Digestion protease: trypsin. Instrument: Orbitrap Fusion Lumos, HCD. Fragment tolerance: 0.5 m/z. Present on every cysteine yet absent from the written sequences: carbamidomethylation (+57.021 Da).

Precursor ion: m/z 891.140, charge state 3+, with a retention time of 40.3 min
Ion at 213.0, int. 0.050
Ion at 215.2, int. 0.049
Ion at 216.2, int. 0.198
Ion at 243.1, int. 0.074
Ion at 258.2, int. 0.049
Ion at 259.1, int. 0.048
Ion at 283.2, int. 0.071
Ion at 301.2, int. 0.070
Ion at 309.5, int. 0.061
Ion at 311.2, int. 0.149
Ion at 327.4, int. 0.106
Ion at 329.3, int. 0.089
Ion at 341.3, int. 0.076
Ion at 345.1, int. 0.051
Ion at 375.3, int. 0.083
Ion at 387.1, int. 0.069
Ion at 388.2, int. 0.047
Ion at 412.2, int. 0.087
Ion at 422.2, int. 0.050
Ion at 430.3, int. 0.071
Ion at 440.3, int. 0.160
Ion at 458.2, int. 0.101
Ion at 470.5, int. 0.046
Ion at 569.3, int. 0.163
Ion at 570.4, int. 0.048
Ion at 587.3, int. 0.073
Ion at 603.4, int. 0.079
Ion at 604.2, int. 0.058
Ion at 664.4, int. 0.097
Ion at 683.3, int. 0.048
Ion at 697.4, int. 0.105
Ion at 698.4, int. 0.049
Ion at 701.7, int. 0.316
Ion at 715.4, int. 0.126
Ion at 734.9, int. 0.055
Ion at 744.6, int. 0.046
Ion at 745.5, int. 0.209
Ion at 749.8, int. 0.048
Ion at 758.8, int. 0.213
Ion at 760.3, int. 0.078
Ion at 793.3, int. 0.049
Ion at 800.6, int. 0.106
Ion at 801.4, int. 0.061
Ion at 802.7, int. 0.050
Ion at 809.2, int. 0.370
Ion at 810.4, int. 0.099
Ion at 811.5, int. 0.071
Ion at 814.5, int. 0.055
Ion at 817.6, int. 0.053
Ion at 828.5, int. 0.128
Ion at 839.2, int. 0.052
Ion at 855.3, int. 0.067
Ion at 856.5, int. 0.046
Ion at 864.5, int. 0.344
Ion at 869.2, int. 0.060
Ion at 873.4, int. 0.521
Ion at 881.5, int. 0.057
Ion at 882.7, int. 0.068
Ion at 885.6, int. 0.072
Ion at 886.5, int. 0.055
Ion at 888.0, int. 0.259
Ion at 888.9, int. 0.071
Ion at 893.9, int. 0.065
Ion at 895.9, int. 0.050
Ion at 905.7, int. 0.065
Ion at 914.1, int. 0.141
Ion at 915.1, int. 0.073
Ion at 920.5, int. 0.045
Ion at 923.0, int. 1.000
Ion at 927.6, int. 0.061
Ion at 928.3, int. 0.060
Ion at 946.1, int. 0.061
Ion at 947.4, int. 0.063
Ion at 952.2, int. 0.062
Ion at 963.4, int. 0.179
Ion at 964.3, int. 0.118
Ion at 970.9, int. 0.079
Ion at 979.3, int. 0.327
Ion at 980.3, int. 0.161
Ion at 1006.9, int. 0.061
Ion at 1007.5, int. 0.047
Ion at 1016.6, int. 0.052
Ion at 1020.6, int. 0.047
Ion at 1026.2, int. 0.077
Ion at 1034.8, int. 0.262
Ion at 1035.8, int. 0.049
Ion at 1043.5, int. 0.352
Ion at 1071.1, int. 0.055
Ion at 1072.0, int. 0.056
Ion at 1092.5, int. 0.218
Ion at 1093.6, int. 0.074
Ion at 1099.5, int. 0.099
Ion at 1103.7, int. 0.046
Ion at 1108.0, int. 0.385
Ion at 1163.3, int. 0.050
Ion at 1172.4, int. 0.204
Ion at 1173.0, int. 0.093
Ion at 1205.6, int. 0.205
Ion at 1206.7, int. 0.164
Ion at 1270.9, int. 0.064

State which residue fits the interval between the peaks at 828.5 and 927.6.
The gap amounts to 99.1; the matching residue is valine (V) at residue mass 99.1.

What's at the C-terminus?
Arginine, symbol R.

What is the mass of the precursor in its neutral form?
Applying (m/z − 1.00728) × 3 yields 2670.398 Da.

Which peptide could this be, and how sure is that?
GGTLEEQIVQTNPVLEAFGNAKTVR
Estimated confidence: 99%

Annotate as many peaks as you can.
923.0 y17++ | 873.4 y16++ | 1108.0 y20++ | 809.2 y15++ | 1043.5 y19++ | 979.3 y18++ | 701.7 y13++ | 1092.5 y10 | 758.8 y14++ | 745.5 y7 | 1205.6 y11 | 1172.4 y21++ | 216.2 b3 | 963.4 y9 | 1206.7 y11 isotope | 569.3 b6-H2O | 440.3 b5-H2O | 311.2 b4-H2O | 828.5 b8 | 715.4 b7 | 964.3 y9 isotope | 697.4 b7-H2O | 458.2 b5 | 329.3 b4 | 375.3 y3 | 1093.6 y10 isotope | 587.3 b6 | 927.6 b9 | 570.4 b6-H2O isotope

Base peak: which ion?
m/z 923.0, ion y17++, the last 17 residues (VQTNPVLEAFGNAKTVR), charge 2+.